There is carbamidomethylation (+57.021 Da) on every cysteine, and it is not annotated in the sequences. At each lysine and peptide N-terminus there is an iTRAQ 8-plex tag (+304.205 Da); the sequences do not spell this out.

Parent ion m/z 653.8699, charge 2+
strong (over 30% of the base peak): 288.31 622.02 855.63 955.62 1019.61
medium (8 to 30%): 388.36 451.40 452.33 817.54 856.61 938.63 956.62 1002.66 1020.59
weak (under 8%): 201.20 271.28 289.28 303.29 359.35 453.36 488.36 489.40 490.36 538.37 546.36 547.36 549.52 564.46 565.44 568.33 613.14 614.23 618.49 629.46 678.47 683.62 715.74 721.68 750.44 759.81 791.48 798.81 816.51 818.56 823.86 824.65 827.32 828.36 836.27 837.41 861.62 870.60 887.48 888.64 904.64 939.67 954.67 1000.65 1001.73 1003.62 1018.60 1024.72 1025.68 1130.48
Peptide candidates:
1) M[Oxidation]PELIDIR, 0.99
Modifications: oxidation on M1
Formula: C50[13C]7H99N14[15N]O17S
Error: -1.3 ppm
Bonds covered: 5 of 7
Protein match: Long-chain-fatty-acid--CoA ligase 1 (Acsl1, P18163)
Position in protein: 12-19
Measured neutral mass: 1305.725 Da
Labelled peaks: [(288.31, "y2"), (629.46, "y5"), (855.63, "y7"), (452.33, "b1"), (678.47, "b3"), (791.48, "b4"), (904.64, "b5"), (1019.61, "b6"), (271.28, "y2-17"), (1001.73, "b6-18"), (453.36, "b1 13C"), (856.61, "y7 13C"), (1020.59, "b6 13C")]

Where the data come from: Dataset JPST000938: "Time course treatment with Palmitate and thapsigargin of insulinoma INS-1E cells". Sample origin: Rattus rattus. Recorded for this sample: material: INS-1E insulinoma cells; strain: INS-1E. The protease used was trypsin. Spectra were acquired by CID fragmentation; the instrument was LTQ Orbitrap Velos. Fragments were measured at unit resolution, so match them within 0.5 m/z.